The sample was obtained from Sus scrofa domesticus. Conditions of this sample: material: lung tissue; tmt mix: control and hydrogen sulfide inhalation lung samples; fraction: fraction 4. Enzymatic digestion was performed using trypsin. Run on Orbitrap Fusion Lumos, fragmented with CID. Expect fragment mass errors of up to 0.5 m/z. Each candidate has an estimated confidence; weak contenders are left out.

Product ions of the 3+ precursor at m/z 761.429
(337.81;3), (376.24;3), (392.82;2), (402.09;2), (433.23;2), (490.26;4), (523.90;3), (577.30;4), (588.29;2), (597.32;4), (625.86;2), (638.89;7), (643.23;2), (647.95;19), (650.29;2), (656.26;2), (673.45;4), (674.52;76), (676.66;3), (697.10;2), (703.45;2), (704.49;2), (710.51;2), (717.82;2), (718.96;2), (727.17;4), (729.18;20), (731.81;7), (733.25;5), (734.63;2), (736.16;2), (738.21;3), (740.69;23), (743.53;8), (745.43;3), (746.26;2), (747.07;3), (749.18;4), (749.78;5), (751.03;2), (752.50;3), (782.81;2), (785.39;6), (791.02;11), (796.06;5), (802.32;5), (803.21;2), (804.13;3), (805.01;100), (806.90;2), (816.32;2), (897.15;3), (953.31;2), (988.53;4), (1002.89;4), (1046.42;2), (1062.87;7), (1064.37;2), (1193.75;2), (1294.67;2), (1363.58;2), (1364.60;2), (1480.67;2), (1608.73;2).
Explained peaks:
m/z 376.24: y1 +K(tmt)
m/z 490.26: y3 +GG
m/z 577.30: y4 +S
m/z 802.32: y6 +QP
m/z 988.53: y7 +W
m/z 523.90: b6(2+)
m/z 1193.75: b7 +F
m/z 597.32: b7(2+)
m/z 1294.67: b8 +T
m/z 647.95: b8(2+)
m/z 897.15: b12(2+)
m/z 638.89: b8-18(2+)
m/z 674.52: y5 or b2
m/z 740.69: y12(2+) or b9(2+)
m/z 805.01: y13(2+) or b10(2+)
m/z 803.21: y6 M+1
Leading candidate: (tmt)-K(tmt)SEGVSFTWQPSGGK(tmt) (secure)
Elemental formula: C95[13C]12H167N22[15N]3O29
Calculated monoisotopic mass: 2281.2675 Da
Matched intensity: 61%
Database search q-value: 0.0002
Residues the ladder does not order: K1-S6, Q10-P11